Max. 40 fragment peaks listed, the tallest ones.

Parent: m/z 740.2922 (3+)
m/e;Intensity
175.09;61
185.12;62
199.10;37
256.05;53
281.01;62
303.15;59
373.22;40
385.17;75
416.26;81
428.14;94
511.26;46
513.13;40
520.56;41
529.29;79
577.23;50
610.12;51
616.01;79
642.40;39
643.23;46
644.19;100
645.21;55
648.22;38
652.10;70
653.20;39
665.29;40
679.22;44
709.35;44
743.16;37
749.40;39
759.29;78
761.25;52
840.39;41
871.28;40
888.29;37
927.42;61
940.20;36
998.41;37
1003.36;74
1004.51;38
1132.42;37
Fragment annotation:
175.09,y1+ +R
303.15,y2+ +Q
416.26,y3+ +L
529.29,y4+ +L
759.29,y6+ +DD
888.29,y7+ +E
1003.36,y8+ +D
1132.42,y9+ +E
871.28,b7+
511.26,y4-H2O+
644.19,y5+ or b6-H3PO4+
1004.51,y8+ isotope
Top candidate: RTSS(+79.97)DDESEEDEDDLLQR [40%]; RTS(+79.97)SDDESEEDEDDLLQR [35%]; RT(+79.97)SSDDESEEDEDDLLQR [20%]; RTSSDDES(+79.97)EEDEDDLLQR [5%]

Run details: In terms of species, the sample is from Mus musculus. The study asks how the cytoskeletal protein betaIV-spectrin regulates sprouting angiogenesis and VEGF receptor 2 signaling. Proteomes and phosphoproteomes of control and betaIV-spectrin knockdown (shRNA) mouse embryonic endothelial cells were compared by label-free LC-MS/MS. Recorded for this sample: material: endothelial cells; extract: phosphopeptide enrichment, TiO2. The data come from Orbitrap Fusion Lumos. Fragment m/z values are accurate only to about 0.5.